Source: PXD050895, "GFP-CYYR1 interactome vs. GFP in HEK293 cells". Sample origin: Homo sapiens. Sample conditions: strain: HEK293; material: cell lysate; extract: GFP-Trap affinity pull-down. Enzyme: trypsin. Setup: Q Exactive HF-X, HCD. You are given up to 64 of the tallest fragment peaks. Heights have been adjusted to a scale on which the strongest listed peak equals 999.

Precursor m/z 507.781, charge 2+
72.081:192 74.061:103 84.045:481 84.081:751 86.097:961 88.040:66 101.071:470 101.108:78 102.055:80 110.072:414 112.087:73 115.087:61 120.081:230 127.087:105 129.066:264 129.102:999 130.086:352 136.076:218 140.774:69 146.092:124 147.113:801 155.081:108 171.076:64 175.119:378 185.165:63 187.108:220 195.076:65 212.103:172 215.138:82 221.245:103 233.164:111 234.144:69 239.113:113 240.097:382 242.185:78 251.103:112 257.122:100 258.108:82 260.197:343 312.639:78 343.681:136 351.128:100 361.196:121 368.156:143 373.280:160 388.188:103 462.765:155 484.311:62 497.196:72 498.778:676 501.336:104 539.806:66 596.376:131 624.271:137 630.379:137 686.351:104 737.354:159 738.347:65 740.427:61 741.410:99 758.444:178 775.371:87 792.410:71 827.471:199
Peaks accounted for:
  147.113 y1+ +K
  260.197 y2+ +L
  373.280 y3+ +L
  501.336 y4+ +Q
  630.379 y5+ +E
  758.444 y6+ +Q
  257.122 b2+ +QQ
  129.102 y1-H2O+
  130.086 y1-NH3+
  242.185 y2-H2O+
  484.311 y4-NH3+
  740.427 y6-H2O+
  741.410 y6-NH3+
  239.113 b2-H2O+
  240.097 b2-NH3+
  368.156 b3-NH3+
  497.196 b4-NH3+
  624.271 b5-H2O+
  737.354 b6-H2O+
  738.347 b6-NH3+
  101.071 a1+
  498.778 prec-H2O++
  258.108 int(QE)
  84.045 Imm-E-H2O
  84.081 Imm-K-NH3
  86.097 Imm-L/I
  101.108 Imm-K
  102.055 Imm-E
Possible sequences:
1. QQQEQLLK, near certain
Elemental formula: C43H75N13O15; Monoisotopic mass: 1013.5506 Da; Matched intensity: 63%; Bonds covered: 6 of 7; Source protein: Protein PRRC2A (PRRC2A, P48634); Precursor neutral mass: 1013.547 Da